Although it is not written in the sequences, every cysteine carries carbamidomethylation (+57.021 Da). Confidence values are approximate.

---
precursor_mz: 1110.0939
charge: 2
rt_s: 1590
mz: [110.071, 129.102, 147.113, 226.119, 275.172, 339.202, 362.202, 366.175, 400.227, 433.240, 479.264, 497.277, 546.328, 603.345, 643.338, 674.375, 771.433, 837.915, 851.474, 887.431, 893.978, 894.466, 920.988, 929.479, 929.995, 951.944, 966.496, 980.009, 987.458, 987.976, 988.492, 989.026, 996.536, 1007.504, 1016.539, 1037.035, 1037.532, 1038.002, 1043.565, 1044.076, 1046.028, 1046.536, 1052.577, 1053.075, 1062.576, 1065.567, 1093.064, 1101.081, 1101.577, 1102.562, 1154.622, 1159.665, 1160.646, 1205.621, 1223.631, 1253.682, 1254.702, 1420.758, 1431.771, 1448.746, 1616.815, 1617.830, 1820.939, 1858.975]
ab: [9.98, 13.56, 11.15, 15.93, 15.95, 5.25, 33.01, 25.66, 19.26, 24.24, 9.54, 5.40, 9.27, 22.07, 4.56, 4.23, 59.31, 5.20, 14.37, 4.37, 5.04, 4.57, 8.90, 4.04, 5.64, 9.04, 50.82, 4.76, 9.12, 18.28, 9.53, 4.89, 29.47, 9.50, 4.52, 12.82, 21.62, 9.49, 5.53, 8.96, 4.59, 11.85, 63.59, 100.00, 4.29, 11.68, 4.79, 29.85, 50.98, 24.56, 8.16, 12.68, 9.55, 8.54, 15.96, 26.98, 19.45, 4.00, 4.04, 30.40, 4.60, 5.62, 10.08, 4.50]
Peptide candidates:
- DKRPLSGPDVGTPQPAGLASGAK, probability 99%
Modified residues: none
Molecular formula: C95H159N29O32
Theoretical neutral mass: 2218.1706 Da
Bond coverage: 15 of 22
Measured neutral mass: 2218.173 Da
Order not fixed by the main ion series: K2-R3, L5-P8, G11-T12, P13-Q14, G21-A22
Annotation:
147.113 → y1
275.172 → y3
362.202 → y4
433.240 → y5
546.328 → y6
603.345 → y7
674.375 → y8
771.433 → y9
996.536 → y11
1154.622 → y13
1253.682 → y14
1052.577 → y22(2+)
400.227 → b3
497.277 → b4
851.474 → b8
966.496 → b9
1065.567 → b10
1223.631 → b12
1448.746 → b14
1616.815 → b16
893.978 → b18(2+)
929.479 → b19(2+)
1037.035 → b22(2+)
129.102 → y1-18
980.009 → y21-17(2+)
1043.565 → y22-18(2+)
1044.076 → y22-17(2+)
226.119 → b2-18
479.264 → b4-18
1205.621 → b12-18
920.988 → b19-17(2+)
1420.758 → a14
1101.081 → precursor-18(2+)
1101.577 → precursor-17(2+)
339.202 → int. PAGL
1037.532 → b22(2+) iso1
1053.075 → y22(2+) iso1
1617.830 → b16 iso1

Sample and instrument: The sample was sourced from Homo sapiens. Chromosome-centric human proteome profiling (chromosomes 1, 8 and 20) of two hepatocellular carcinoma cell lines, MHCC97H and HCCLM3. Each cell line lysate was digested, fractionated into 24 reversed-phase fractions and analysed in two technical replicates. The sample: run type: fraction series; strain: MHCC97H; material: cells; health: hepatocellular carcinoma; method: Q Exactive, data-dependent LC-MS/MS. Dissociation method: HCD.